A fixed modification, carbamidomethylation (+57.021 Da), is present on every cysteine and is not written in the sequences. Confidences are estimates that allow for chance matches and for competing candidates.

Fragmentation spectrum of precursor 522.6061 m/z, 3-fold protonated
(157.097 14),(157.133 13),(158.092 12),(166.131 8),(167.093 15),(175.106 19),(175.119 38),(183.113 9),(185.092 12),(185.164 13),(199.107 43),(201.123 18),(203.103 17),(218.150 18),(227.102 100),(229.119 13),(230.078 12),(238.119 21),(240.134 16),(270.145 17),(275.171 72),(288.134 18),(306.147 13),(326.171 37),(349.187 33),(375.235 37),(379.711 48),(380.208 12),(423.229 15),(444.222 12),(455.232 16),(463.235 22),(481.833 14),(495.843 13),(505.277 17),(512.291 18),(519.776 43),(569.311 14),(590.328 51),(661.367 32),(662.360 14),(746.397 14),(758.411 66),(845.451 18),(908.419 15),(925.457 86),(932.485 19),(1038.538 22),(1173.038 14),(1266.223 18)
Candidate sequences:
- TTPEVIGNNQHSLR | 99%
PTMs: none
Formula: C65H108N22O23
Precursor mass error: +0.4 ppm
Share of listed intensity explained: 30%
Bond coverage: 7 of 13
From protein: Poly(A) polymerase I (pcnB, Q9HV72)
Species: Pseudomonas aeruginosa
Observed mass: 1564.796 Da
Residues whose order the peaks leave open: P3-E4, G7-Q10, S12-L13
Ions assigned: 158.092 is y1-NH3+ | 175.106 is a2+ | 175.119 is y1+ | 185.092 is b2-H2O+ | 203.103 is b2+ | 326.171 is int. PEV | 375.235 is y3+ | 463.235 is y8++ | 512.291 is y4+ | 519.776 is y9++ | 569.311 is y10++ | 925.457 is y8+ | 1038.538 is y9+

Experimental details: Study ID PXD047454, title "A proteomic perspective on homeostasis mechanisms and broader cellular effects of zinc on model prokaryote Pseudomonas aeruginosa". The sample was prepared from Pseudomonas aeruginosa PAO1. Experimental condition: material: cells; medium: M9 minimal medium; time: 16 h (mid-log phase). Protease for the digest: trypsin. MS used: Q Exactive.